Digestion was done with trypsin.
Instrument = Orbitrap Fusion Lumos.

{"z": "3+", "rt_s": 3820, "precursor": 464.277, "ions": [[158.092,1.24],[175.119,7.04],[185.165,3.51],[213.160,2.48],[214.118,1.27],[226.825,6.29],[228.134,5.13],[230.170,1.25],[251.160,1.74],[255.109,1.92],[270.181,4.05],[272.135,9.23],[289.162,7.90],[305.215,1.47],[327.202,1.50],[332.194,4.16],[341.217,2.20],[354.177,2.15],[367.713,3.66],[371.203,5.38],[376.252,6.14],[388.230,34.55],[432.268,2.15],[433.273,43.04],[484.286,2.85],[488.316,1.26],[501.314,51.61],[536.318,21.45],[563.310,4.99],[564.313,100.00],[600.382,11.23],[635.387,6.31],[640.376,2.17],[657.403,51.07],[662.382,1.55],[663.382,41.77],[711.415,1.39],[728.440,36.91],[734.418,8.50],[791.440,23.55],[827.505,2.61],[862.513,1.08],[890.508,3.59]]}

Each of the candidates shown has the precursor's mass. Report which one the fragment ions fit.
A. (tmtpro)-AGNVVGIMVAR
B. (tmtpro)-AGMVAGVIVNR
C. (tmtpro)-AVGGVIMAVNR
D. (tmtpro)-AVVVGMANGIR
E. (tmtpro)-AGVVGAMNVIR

Chosen: B ((tmtpro)-AGMVAGVIVNR). Series b and y, matched ions: 3 for A, 16 for B, 4 for C, 2 for D and 6 for E.

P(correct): 0.99
Assigned peaks:
| m/z | ion |
|---|---|
| 158.092 | y1-NH3 |
| 175.119 | y1 |
| 185.165 | int(VI-CO) |
| 213.160 | int(VI) |
| 214.118 | int(VN) |
| 228.134 | int(VAG) |
| 251.160 | y4++ |
| 270.181 | int(GVI) |
| 272.135 | y2-NH3 |
| 289.162 | y2 |
| 305.215 | whole tag |
| 327.202 | int(IVN) |
| 341.217 | int(AGVI) |
| 371.203 | y3-NH3 |
| 376.252 | b1 |
| 388.230 | y3 |
| 433.273 | b2 |
| 484.286 | y4-NH3 |
| 501.314 | y4 |
| 536.318 | a3 |
| 564.313 | b3 |
| 600.382 | y5 |
| 635.387 | a4 |
| 640.376 | y6-NH3 |
| 657.403 | y6 |
| 663.382 | b4 |
| 711.415 | y7-NH3 |
| 728.440 | y7 |
| 734.418 | b5 |
| 791.440 | b6 |
| 827.505 | y8 |
| 862.513 | a7 |
| 890.508 | b7 |